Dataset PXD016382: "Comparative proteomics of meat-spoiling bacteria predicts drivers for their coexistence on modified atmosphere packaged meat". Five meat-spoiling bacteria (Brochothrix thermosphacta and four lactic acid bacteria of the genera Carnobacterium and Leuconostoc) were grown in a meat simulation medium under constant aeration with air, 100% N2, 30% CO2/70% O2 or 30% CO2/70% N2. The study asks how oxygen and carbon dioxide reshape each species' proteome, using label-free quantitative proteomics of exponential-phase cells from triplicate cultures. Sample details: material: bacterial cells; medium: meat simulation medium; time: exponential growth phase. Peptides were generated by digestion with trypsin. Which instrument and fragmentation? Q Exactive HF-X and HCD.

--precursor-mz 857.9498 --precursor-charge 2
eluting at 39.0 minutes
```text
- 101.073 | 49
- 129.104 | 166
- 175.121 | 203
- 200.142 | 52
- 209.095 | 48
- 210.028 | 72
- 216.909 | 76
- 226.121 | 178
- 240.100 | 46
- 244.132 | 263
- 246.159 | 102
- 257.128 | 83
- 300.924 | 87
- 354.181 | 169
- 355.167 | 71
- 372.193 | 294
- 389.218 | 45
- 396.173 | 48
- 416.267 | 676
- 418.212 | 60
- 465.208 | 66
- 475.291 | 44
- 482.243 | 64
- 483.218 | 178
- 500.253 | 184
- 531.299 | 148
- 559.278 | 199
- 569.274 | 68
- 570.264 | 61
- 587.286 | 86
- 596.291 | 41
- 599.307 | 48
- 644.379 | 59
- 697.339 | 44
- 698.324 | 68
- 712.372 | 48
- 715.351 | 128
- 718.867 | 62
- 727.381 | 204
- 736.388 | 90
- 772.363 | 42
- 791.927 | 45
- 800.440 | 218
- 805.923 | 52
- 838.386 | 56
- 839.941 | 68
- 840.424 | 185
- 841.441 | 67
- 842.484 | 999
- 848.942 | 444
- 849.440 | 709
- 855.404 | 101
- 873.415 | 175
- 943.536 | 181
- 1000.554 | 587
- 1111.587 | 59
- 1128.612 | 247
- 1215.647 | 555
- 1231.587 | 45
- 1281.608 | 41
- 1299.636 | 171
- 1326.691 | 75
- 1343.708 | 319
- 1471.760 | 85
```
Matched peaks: 175.121 y_1; 246.159 y_2; 416.267 y_4; 531.299 y_5; 644.379 y_6; 842.484 y_8; 943.536 y_9; 1000.554 y_10; 1128.612 y_11; 1215.647 y_12; 1343.708 y_13; 1471.760 y_14; 736.388 y_14++; 800.440 y_15++; 244.132 b_2; 372.193 b_3; 500.253 b_4; 587.286 b_5; 715.351 b_6; 772.363 b_7; 873.415 b_8; 1299.636 b_12; 1111.587 y_11-NH3; 1326.691 y_13-NH3; 727.381 y_14-H2O++; 791.927 y_15-NH3++; 226.121 b_2-H2O; 354.181 b_3-H2O; 355.167 b_3-NH3; 482.243 b_4-H2O; 569.274 b_5-H2O; 570.264 b_5-NH3; 697.339 b_6-H2O; 698.324 b_6-NH3; 855.404 b_8-H2O; 848.942 p-H2O++; 849.440 p-NH3++; 257.128 internal QQ; 101.073 immonium Q
Likeliest peptide: DKQQSQGTPTLDGLAR - very strong
Modified residues: none; Formula: C70H119N23O27; Calculated monoisotopic mass: 1713.8646 Da; Bond coverage: 13 of 15; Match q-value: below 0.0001; From protein: ATP-dependent Clp protease ATP-binding subunit (KII88_06655, A0AB35FZZ1); Location: 158-173; Organism: Leuconostoc gelidum